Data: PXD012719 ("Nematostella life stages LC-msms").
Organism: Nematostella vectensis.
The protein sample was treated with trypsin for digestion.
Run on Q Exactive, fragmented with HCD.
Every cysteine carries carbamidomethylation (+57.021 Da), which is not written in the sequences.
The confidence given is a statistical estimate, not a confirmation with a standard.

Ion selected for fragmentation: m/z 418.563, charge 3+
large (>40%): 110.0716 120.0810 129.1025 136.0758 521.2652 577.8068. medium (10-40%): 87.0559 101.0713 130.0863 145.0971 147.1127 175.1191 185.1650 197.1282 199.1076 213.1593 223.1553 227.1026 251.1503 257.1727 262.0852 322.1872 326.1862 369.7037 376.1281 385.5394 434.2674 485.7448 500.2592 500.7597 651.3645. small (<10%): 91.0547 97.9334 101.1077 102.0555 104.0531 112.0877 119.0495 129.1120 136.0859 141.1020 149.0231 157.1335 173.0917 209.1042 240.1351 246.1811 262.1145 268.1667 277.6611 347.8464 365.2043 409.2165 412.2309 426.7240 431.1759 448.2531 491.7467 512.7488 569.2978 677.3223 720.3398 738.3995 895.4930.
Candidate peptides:
1) VLAHRPEEFR | high
Modified residues: none | Share of listed intensity explained: 47% | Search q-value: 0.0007 | Protein match: Carboxymuconolactone decarboxylase-like domain-containing protein (NEMVEDRAFT_v1g247625, A7SVC5) | Protein positions: 81-90 | Neutral mass: 1252.667 Da
Matched peaks: 175.12 -> y1; 322.19 -> y2; 677.32 -> y5; 485.74 -> y7^2; 521.27 -> y8^2; 347.85 -> y8^3; 577.81 -> y9^2; 385.54 -> y9^3; 213.16 -> b2; 512.75 -> y8-17^2; 569.30 -> y9-17^2; 185.17 -> a2; 199.11 -> internal-PE-28; 209.10 -> internal-AH; 227.10 -> internal-PE; 365.20 -> internal-AHR; 102.06 -> Imm-E; 110.07 -> Imm-H; 112.09 -> Imm-R-17; 120.08 -> Imm-F; 129.11 -> Imm-R